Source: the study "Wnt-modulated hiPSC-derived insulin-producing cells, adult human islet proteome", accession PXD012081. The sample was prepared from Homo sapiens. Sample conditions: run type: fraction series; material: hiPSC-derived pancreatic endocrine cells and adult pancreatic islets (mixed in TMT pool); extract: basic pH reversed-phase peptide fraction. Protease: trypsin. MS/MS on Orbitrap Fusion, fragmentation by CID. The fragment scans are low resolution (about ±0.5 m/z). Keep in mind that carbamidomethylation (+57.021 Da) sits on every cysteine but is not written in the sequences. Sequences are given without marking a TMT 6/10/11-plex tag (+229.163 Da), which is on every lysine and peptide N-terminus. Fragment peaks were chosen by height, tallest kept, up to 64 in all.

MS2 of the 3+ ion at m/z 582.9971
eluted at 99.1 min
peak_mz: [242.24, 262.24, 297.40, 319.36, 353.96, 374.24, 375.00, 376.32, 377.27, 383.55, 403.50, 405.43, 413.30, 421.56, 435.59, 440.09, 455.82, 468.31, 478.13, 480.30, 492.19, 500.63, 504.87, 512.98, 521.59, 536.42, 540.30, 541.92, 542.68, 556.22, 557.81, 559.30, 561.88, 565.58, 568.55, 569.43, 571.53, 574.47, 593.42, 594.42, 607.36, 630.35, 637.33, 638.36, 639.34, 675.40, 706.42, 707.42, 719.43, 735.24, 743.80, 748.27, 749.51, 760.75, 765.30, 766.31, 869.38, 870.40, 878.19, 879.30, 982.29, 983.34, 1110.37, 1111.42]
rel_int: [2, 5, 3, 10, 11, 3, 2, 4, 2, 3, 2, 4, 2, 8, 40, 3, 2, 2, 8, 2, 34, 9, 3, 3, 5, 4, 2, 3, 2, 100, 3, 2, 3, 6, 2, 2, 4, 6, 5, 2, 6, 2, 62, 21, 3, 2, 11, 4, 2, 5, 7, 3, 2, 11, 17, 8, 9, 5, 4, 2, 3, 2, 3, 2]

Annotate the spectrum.
m/z 262.24: y2
m/z 637.33: y5
m/z 319.36: y5++
m/z 765.30: y6
m/z 480.30: b2
m/z 593.42: b3
m/z 706.42: b4
m/z 353.96: b4++
m/z 869.38: b5
m/z 435.59: b5++
m/z 492.19: b6++
m/z 556.22: b7++
m/z 594.42: b3 isotope
m/z 638.36: y5 isotope
m/z 707.42: b4 isotope
m/z 766.31: y6 isotope
m/z 870.40: b5 isotope

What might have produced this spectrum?
  HILLYLQPYDSR (99%)

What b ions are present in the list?
b2, b3, b4, b5, b6 and b7.

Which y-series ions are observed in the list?
y2, y5 and y6.